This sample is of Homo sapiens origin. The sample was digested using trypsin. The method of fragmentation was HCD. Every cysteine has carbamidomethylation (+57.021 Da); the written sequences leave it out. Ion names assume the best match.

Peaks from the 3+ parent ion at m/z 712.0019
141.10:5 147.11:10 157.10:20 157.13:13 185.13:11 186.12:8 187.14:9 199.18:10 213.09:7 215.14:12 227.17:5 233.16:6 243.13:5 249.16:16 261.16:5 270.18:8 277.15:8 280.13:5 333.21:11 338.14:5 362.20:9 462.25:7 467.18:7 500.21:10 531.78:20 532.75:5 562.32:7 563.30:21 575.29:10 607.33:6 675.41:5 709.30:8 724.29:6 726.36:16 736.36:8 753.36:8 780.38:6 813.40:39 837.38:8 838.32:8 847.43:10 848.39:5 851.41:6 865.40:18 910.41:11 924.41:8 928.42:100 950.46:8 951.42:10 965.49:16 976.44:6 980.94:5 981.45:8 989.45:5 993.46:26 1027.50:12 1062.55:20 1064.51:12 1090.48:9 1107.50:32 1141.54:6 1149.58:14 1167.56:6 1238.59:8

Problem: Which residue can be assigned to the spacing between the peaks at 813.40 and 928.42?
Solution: A difference of 115.02 is observed; it matches aspartate (D), residue mass 115.03.

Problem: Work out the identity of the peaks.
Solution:
y1 147.11
b1 157.10
int LE-CO 215.14
int LE 243.13
b2 270.18
y3 333.21
int EAH 338.14
y4 462.25
int DSYT 467.18
y5 563.30
y6 726.36
b6 736.36
y7 813.40
b7 865.40
y8-H2O 910.41
y8 928.42
b8-NH3 976.44
y17-NH3++ 980.94
y17-NH3++ 13C 981.45
y17++ 989.45
b8 993.46
y9 1027.50
b9-NH3 1090.48
b9 1107.50
y10 1141.54

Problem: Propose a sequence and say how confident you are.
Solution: {"(+43.01)-LLEAHEEQNVDSYTESVK": "high"}